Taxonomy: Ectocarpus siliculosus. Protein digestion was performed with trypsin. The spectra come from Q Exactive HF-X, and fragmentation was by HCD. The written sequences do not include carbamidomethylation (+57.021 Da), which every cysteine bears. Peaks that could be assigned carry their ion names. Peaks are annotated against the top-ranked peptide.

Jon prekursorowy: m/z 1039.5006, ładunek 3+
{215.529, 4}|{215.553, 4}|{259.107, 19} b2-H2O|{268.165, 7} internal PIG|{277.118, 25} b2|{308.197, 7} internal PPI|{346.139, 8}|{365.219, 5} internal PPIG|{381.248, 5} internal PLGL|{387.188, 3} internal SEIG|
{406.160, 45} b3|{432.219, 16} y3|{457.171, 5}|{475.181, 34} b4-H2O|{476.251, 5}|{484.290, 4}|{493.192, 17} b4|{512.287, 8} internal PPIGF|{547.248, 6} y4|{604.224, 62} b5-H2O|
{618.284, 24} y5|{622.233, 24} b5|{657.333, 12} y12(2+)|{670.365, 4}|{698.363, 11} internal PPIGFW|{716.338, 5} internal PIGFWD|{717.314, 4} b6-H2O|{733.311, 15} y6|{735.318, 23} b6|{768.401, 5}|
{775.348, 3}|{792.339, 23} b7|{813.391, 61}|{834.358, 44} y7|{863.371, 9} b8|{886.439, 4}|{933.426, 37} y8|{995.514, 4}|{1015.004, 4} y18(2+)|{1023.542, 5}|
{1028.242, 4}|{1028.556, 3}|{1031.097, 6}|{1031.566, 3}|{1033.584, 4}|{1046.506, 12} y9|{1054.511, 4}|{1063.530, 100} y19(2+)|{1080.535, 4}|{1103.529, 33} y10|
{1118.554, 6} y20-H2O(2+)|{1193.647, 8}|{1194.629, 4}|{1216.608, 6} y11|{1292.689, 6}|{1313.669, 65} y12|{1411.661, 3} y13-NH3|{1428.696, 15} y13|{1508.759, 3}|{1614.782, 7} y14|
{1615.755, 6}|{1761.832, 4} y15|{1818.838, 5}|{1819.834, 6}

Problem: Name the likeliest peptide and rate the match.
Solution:
1. [Acetyl]-SFESEIGAQPPIGFWDPLGLVTDADQER (high, 99%)

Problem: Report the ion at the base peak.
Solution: The peak at m/z 1063.530 comes from y19(2+), that is, the last 19 residues (PPIGFWDPLGLVTDADQER), charge 2+.

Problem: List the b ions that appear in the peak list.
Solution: b2, b3, b4, b5, b6, b7 and b8.